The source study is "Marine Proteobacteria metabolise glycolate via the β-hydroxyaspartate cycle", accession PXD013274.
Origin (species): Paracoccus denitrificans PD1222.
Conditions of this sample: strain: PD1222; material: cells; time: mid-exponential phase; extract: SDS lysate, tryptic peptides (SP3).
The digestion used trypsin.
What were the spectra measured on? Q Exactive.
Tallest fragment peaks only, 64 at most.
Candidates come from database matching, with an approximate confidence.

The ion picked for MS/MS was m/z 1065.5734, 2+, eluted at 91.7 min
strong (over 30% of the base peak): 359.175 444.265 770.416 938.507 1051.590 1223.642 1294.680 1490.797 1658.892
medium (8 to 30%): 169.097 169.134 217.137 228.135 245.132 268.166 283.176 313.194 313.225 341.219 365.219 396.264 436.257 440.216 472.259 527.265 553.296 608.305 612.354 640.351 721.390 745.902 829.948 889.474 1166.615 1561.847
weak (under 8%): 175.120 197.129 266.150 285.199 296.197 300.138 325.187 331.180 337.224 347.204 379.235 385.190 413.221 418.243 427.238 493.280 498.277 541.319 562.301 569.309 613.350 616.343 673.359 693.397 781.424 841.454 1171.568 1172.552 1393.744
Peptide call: MLGGLPAPVAGDLPAPGPTATAR
Conf.: 99%
Theoretical neutral mass: 2129.1303 Da; Intensity explained: 85%; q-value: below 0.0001; Organism: Paracoccus denitrificans; Order not shown by the fragments: M1-L2, P18-T19, T21-A22
Fragment matches:
175.120 y1
347.204 y3
418.243 y4
616.343 y6
673.359 y7
770.416 y8
841.454 y9
938.507 y10
1051.590 y11
1166.615 y12
1223.642 y13
1294.680 y14
1393.744 y15
1490.797 y16
745.902 y16 2+
1561.847 y17
781.424 y17 2+
1658.892 y18
829.948 y18 2+
245.132 b2
359.175 b4
472.259 b5
569.309 b6
640.351 b7
217.137 a2
331.180 a4
444.265 a5
541.319 a6
612.354 a7
169.097 PA internal
169.134 PV-CO internal
197.129 PV internal
228.135 LGG internal
266.150 PAP internal
268.166 GLP internal
325.187 GGLP internal
341.219 LGGL internal
365.219 PAPV internal
379.235 LPAP internal
436.257 PAPVA internal
440.216 PVAGD internal
493.280 PAPVAG internal
553.296 PVAGDL internal